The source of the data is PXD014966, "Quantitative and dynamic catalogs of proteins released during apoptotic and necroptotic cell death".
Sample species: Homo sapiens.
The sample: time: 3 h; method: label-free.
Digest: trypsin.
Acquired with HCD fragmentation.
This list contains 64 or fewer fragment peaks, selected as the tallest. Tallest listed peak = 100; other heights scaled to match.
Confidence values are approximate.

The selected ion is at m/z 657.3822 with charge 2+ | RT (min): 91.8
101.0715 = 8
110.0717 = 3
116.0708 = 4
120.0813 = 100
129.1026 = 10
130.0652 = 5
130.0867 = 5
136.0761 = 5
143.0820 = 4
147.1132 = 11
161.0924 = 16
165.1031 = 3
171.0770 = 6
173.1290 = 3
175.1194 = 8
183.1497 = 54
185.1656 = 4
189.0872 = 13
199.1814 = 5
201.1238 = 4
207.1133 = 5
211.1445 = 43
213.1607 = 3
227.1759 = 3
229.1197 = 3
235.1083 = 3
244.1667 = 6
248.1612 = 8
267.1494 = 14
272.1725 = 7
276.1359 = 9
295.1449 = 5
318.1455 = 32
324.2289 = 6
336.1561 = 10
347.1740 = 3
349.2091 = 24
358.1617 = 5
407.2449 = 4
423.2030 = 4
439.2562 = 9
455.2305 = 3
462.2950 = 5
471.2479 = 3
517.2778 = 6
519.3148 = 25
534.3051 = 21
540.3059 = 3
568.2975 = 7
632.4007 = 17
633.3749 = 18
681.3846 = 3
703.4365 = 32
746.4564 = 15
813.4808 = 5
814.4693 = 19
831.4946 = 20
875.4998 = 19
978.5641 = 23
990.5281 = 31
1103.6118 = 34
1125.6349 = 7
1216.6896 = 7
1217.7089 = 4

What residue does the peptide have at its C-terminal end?
Residue: arginine (R).

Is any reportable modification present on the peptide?
No modifications to list.

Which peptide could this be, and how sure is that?
PLLDEIVPVYR
How sure: 90%

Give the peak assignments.
imm(Y) (136.0761), y1 (175.1194), a2 (183.1497), b2 (211.1445), b3 (324.2289), internal-LDE (358.1617), b4 (439.2562), internal-LLDE (471.2479), y4-NH3 (517.2778), y4 (534.3051), a5 (540.3059), b5 (568.2975), y5 (633.3749), b6 (681.3846), y6 (746.4564), y7 (875.4998), y8 (990.5281), y9 (1103.6118), y10 (1216.6896)